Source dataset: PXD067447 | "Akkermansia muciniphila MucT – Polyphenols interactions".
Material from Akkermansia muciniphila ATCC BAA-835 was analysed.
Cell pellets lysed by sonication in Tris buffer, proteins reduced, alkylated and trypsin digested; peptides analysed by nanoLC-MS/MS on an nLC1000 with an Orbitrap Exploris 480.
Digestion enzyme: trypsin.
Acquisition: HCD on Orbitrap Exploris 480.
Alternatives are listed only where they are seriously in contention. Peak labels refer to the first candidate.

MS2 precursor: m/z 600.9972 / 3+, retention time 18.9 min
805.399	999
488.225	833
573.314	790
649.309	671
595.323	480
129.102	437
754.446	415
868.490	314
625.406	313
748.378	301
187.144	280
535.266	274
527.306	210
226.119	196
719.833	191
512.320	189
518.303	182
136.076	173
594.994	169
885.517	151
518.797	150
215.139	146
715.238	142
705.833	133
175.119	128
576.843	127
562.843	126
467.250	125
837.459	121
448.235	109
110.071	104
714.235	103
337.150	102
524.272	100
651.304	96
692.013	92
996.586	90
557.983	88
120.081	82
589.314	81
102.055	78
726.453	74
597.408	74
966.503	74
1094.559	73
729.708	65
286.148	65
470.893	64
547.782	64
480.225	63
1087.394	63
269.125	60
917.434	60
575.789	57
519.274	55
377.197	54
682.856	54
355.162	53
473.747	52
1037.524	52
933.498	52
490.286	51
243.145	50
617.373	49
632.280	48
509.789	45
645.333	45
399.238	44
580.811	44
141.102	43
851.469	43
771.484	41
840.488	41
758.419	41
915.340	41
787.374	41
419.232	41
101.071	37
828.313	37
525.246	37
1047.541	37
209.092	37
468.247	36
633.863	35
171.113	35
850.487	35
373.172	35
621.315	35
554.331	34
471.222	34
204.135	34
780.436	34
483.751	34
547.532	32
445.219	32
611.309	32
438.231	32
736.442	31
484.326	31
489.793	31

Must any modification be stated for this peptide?
No, none to report.

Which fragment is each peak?
175.119 y1, 377.197 y3, 448.235 y4, 535.266 y5, 649.309 y6, 748.378 y7, 805.399 y8, 933.498 y9, 467.250 y9++, 1047.541 y10, 524.272 y10++, 645.333 y12++, 758.419 y14++, 557.983 y15+++, 286.148 b2, 399.238 b3, 512.320 b4, 625.406 b5, 754.446 b6, 868.490 b7, 996.586 b8, 527.306 b9++, 576.843 b10++, 633.863 b11++, 632.280 y6-NH3, 269.125 b2-NH3, 736.442 b6-H2O, 850.487 b7-H2O, 851.469 b7-NH3, 489.793 b8-H2O++, 490.286 b8-NH3++, 518.303 b9-H2O++, 518.797 b9-NH3++, 102.055 a1, 484.326 a4, 597.408 a5, 726.453 a6, 594.994 parent-H2O+++, 595.323 parent-NH3+++, 243.145 NK internal

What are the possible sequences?
ERLLLENKGVNSAAMR, 99%